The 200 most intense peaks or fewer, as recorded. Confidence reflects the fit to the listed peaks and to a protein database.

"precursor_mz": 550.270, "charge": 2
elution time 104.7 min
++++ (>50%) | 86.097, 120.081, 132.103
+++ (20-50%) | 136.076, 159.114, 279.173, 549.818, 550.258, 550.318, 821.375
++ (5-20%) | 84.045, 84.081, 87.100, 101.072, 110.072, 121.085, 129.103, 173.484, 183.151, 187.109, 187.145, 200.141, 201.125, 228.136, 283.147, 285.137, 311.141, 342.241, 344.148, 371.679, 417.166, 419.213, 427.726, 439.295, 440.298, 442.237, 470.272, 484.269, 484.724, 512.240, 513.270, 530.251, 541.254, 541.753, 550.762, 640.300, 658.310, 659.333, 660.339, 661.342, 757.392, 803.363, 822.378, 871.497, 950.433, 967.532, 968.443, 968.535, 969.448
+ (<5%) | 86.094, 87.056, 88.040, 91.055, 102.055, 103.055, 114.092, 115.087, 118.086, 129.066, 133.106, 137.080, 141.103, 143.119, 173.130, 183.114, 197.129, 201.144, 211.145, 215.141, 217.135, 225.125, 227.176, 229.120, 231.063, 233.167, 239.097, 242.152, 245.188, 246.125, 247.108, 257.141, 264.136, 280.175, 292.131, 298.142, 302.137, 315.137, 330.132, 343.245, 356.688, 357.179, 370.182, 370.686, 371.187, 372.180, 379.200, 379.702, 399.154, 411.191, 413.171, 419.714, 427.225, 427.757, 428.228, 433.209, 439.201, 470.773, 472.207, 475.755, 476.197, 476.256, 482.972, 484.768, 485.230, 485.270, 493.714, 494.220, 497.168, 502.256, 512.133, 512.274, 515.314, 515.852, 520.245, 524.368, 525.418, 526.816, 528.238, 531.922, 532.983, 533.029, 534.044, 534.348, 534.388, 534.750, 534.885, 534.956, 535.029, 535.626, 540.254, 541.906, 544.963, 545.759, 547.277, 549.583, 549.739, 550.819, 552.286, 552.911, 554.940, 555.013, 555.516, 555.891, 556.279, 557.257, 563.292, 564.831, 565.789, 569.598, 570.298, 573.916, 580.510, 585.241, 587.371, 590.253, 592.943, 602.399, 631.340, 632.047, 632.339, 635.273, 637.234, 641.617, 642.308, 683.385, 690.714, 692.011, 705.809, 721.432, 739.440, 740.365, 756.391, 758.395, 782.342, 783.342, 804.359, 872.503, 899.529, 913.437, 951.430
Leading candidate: SVDDLQYFL
Probability: 99%
Explained intensity: 50% | Cleavages seen: 7 of 8 | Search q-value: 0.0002 | Source protein: Neuropeptide Y receptor type 5 (NPY5R, Q15761) | Residues: 36-44 | Taxon: Homo sapiens | Observed mass: 1098.525 Da
Explained peaks:
  84.045 imm(Q-NH3)
  86.097 imm(L/I)
  87.100 imm(L/I) isotope
  88.040 imm(D)
  101.072 imm(Q)
  114.092 y1-H2O
  120.081 imm(F)
  121.085 imm(F) isotope
  132.103 y1
  133.106 y1 isotope
  136.076 imm(Y)
  137.080 imm(Y) isotope
  159.114 a2
  187.109 b2
  201.125 int. DL-CO
  229.120 int. DL
  231.063 int. DD
  242.152 int. LQ
  264.136 int. QY-CO
  279.173 y2
  280.175 y2 isotope
  283.147 int. YF-CO
  292.131 int. QY
  302.137 b3
  311.141 int. YF
  330.132 int. VDD
  344.148 int. DDL
  357.179 int. DLQ
  399.154 b4-H2O
  417.166 b4
  439.201 int. QYF
  442.237 y3
  472.207 int. DDLQ
  502.256 a5
  512.240 b5-H2O
  520.245 int. DLQY
  530.251 b5
  552.286 y4-H2O
  570.298 y4
  640.300 b6-H2O
  658.310 b6
  683.385 y5
  803.363 b7-H2O
  804.359 b7-H2O isotope
  821.375 b7
  822.378 b7 isotope
  913.437 y7
  950.433 b8-H2O
  951.430 b8-H2O isotope
  968.443 b8
  969.448 b8 isotope
Apparently also in the isolation window: NLFHFPPLI/2 at m/z 549.31, with b2 228.136, y2 245.188, y3 342.241, y4 439.295, b5 659.333, b6 756.391

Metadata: The sample material stems from Homo sapiens. There was no protease digestion in this experiment. Fragmentation: HCD; instrument: Orbitrap Fusion.